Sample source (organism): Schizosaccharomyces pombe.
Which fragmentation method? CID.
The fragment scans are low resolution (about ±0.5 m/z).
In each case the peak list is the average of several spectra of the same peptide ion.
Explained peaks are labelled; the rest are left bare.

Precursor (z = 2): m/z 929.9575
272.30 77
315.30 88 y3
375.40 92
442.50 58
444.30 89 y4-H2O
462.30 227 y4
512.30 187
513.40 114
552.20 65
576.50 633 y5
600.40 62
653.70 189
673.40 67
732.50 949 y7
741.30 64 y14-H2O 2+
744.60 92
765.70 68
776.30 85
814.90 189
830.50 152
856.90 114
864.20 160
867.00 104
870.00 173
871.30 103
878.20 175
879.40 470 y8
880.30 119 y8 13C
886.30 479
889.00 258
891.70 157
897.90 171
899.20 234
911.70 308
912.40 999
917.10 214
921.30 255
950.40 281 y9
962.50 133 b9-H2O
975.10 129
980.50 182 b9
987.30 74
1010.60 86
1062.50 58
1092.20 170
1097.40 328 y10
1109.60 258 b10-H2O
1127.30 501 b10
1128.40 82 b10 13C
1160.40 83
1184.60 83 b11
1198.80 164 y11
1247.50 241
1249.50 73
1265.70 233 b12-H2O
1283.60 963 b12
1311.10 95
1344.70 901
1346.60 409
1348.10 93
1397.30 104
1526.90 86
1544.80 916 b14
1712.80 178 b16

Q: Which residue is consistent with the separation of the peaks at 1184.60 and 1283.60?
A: Observed 99.00, residue mass 99.07, matched to valine (V).

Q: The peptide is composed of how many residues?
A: A total of 17 residues.

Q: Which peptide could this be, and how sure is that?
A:
1. VLFATETFAM[+15.9949]GVNM[+15.9949]PAK 99%